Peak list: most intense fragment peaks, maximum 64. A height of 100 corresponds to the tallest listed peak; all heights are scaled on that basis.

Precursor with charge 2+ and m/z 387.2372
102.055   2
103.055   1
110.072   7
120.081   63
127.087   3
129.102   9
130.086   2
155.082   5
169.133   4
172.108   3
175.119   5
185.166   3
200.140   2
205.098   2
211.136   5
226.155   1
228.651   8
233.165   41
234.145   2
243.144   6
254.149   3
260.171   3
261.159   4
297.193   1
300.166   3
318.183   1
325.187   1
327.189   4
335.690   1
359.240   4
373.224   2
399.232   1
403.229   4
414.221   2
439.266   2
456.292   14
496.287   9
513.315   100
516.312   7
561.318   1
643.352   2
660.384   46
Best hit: IFGPVAR(+14.02), 75%
Precursor neutral mass: 772.460 Da
Peak assignments:
102.055   2 (none)
103.055   1 (none)
110.072   7 (none)
120.081   63 (immonium F)
127.087   3 (internal GP-CO)
129.102   9 (none)
130.086   2 (none)
155.082   5 (internal GP)
169.133   4 (none)
172.108   3 (y1-NH3)
175.119   5 (none)
185.166   3 (none)
200.140   2 (none)
205.098   2 (internal FG)
211.136   5 (none)
226.155   1 (none)
228.651   8 (y4++)
233.165   41 (a2)
234.145   2 (none)
243.144   6 (y2-NH3)
254.149   3 (internal GPV)
260.171   3 (y2)
261.159   4 (b2)
297.193   1 (none)
300.166   3 (none)
318.183   1 (b3)
325.187   1 (internal GPVA)
327.189   4 (none)
335.690   1 (none)
359.240   4 (y3)
373.224   2 (none)
399.232   1 (none)
403.229   4 (none)
414.221   2 (none)
439.266   2 (y4-NH3)
456.292   14 (y4)
496.287   9 (b5-H2O)
513.315   100 (y5)
516.312   7 (none)
561.318   1 (none)
643.352   2 (y6-NH3)
660.384   46 (y6)

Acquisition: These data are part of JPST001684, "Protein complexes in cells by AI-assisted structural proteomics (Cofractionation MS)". Derived from Bacillus subtilis subsp. subtilis str. 168. Conditions of this sample: strain: 168. The proteins had been digested by trypsin. MS instrument: Q Exactive.